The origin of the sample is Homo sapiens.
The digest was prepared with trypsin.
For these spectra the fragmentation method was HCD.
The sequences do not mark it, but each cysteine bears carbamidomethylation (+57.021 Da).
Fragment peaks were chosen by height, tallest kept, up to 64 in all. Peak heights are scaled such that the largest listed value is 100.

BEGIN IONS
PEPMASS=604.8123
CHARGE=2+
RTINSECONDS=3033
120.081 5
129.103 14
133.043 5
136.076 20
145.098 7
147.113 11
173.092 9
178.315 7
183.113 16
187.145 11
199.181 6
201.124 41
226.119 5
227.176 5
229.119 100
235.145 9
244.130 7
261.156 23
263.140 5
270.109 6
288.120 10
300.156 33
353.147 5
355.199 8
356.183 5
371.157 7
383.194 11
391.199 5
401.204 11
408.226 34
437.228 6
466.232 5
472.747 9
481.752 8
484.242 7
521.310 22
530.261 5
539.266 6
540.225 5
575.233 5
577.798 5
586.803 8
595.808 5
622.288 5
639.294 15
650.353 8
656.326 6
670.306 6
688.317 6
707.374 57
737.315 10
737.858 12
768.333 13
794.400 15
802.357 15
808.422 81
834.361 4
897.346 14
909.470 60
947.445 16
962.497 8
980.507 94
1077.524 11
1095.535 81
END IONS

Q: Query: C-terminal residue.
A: Lysine [K].

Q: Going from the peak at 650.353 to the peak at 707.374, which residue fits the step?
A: Between the peaks lies a gap of 57.021, matching glycine (G), for which the residue mass is 57.021.

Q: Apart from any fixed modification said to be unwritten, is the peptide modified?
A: Yes - deamidation on N2.

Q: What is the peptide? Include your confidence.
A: IN[Deamidated]ATTGEIFNK [0.99]

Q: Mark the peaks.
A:
229.119 b2
980.507 y9
1095.535 y10
808.422 y7
909.470 y8
707.374 y6
201.124 a2
408.226 y3
300.156 b3
261.156 y2
521.310 y4
129.103 y1-H2O
147.113 y1
401.204 b4
383.194 b4-H2O
1077.524 y10-H2O
288.120 int N[Deamidated]AT
173.092 int AT
650.353 y5
962.497 y9-H2O
481.752 y9-H2O(2+)
145.098 int AT-CO
484.242 b5-H2O
244.130 y2-NH3
688.317 b7
539.266 y10-H2O(2+)
270.109 int N[Deamidated]AT-H2O
670.306 b7-H2O
391.199 y3-NH3
120.081 imm. F
595.808 p-H2O(2+)

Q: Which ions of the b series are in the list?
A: b2, b3, b4 and b7.

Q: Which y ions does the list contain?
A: y1, y2, y3, y4, y5, y6, y7, y8, y9 and y10.